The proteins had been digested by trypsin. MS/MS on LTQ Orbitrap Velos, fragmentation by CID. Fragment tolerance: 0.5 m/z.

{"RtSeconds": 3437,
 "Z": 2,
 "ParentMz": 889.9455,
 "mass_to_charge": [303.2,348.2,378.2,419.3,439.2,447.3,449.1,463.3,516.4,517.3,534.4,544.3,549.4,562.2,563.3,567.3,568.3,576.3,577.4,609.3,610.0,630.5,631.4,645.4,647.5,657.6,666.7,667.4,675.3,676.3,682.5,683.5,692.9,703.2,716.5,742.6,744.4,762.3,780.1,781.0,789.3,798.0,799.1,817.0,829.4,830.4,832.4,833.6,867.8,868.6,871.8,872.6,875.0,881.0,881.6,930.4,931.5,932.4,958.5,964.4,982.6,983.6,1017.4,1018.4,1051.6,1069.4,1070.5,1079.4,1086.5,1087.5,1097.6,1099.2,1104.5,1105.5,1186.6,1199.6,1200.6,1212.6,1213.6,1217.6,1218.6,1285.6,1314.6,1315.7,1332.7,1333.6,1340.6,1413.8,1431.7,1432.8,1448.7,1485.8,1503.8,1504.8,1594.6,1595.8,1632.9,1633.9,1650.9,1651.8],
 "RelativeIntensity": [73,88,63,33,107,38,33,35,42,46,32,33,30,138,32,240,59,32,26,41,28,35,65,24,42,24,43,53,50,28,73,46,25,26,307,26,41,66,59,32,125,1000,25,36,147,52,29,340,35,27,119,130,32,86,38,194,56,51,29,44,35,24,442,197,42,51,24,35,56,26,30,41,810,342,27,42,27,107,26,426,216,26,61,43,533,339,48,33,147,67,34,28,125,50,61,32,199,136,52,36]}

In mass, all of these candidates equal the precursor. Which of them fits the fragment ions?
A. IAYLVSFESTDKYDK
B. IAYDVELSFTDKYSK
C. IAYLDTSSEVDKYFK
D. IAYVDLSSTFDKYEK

IAYVDLSSTFDKYEK, choice D.

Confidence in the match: 99%
Explained peaks: 348.2 -> b3 | 419.3 -> a4 | 439.2 -> y3 | 447.3 -> b4 | 534.4 -> a5 | 544.3 -> b5-H2O | 562.2 -> b5 | 563.3 -> b5 isotope | 567.3 -> y4 | 568.3 -> y4 isotope | 609.3 -> y10 2+ | 675.3 -> b6 | 676.3 -> b6 isotope | 682.5 -> y5 | 716.5 -> y12 2+ | 744.4 -> b7-H2O | 762.3 -> b7 | 798.0 -> y13 2+ | 829.4 -> y6 | 830.4 -> y6 isotope | 833.6 -> y14 2+ | 881.0 -> parent-H2O 2+ | 930.4 -> y7 | 931.5 -> y7 isotope | 1017.4 -> y8 | 1018.4 -> y8 isotope | 1086.5 -> y9-H2O | 1097.6 -> b10 | 1104.5 -> y9 | 1105.5 -> y9 isotope | 1199.6 -> y10-H2O | 1212.6 -> b11 | 1213.6 -> b11 isotope | 1217.6 -> y10 | 1218.6 -> y10 isotope | 1314.6 -> y11-H2O | 1315.7 -> y11-H2O isotope | 1332.7 -> y11 | 1333.6 -> y11 isotope | 1340.6 -> b12 | 1431.7 -> y12 | 1432.8 -> y12 isotope | 1503.8 -> b13 | 1504.8 -> b13 isotope | 1632.9 -> b14 | 1633.9 -> b14 isotope